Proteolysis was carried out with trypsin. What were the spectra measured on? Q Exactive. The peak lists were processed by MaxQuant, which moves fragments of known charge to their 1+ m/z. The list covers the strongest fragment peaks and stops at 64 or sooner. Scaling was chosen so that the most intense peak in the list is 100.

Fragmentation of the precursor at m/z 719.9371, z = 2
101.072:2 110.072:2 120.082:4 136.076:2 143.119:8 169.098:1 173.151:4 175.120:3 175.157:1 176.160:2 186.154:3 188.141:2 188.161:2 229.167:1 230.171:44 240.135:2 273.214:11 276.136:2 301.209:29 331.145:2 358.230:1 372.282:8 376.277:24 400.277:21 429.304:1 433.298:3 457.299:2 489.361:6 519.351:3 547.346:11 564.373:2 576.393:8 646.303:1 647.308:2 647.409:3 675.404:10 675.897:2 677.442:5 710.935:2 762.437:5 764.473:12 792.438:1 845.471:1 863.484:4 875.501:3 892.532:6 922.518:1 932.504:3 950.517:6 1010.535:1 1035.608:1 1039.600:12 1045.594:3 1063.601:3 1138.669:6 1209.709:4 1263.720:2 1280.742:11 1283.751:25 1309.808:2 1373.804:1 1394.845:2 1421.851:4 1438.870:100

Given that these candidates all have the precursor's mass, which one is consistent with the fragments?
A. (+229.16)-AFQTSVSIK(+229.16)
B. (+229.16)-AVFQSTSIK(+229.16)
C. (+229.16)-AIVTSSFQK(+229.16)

B, i.e. (+229.16)-AVFQSTSIK(+229.16).

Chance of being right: 99%
Ion assignments: y1 (376.277), y2 (489.361), y3 (576.393), y4 (677.442), y5 (764.473), y6 (892.532), y7 (1039.600), y8 (1138.669), b1 (301.209), b2 (400.277), b3 (547.346), b4 (675.404), b5 (762.437), b6 (863.484), b7 (950.517), b8 (1063.601), y6-NH3 (875.501), b6-H2O (845.471), b7-H2O (932.504), b8-H2O (1045.594), a1 (273.214), a2 (372.282), a3 (519.351), a4 (647.409), a7 (922.518), a8 (1035.608), p-H2O++ (710.935), p (1438.870), int. FQ (276.136), Q immonium (101.072), F immonium (120.082), intact tag (230.171)